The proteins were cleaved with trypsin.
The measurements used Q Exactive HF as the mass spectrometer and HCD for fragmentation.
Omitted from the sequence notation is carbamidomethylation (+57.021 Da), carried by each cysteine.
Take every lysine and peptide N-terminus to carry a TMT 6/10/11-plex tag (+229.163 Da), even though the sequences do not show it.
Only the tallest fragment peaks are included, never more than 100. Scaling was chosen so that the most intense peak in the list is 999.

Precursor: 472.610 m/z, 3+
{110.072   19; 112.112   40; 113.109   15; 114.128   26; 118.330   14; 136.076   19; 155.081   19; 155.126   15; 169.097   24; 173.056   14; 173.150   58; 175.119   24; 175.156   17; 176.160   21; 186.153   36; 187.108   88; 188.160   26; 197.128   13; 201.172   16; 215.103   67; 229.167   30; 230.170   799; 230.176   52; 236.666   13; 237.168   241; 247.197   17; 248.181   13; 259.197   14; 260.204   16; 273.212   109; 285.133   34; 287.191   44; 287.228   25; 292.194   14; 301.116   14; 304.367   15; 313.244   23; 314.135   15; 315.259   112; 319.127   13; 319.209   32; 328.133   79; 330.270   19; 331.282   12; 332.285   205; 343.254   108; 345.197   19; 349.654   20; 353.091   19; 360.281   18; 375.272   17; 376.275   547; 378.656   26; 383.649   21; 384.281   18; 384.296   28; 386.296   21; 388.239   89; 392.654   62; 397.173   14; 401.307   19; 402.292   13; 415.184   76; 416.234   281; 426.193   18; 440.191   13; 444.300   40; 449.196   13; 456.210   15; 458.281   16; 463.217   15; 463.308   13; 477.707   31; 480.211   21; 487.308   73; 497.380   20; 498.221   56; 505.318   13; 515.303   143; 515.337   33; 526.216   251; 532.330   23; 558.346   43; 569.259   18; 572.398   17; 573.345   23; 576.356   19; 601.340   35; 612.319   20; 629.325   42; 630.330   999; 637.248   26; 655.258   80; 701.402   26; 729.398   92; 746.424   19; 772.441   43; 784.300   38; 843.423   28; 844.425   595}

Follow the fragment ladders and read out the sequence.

The neutral mass calculated from the precursor m/z 472.610 and charge 3+ is 1414.808 Da.

b ions read from the N-terminal end; the starting point is a proton (1.007):
b1 287.191: +286.184 = G with the terminal +229.16
b2 416.234: +129.043 = E
b3 515.303: +99.069 = V
b4 630.330: +115.027 = D
b5 729.398: +99.068 = V
b6 844.425: +115.027 = D
The last b ion falls 553.38 short of MH+ minus water, which corresponds to a gap (residues unknown)

So far the sequence reads GEVDVD<gap 553.38>, with masses in place of the unread parts.

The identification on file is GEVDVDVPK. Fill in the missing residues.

Gap 553.38 -> VPK[+229.1629] (553.379)
The peptide's calculated mass is 1414.807 Da.

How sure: near certain
Labelled peaks:
int(VD-CO)	187.108
int(VP)	197.128
int(VD)	215.103
tag ion	230.170
y2++	237.168
a1	259.197
b1	287.191
y1	376.275
a2	388.239
b2	416.234
a3	487.308
b3	515.303
y3	572.398
b4-H2O	612.319
b4	630.330
a5	701.402
b5	729.398
b6	844.425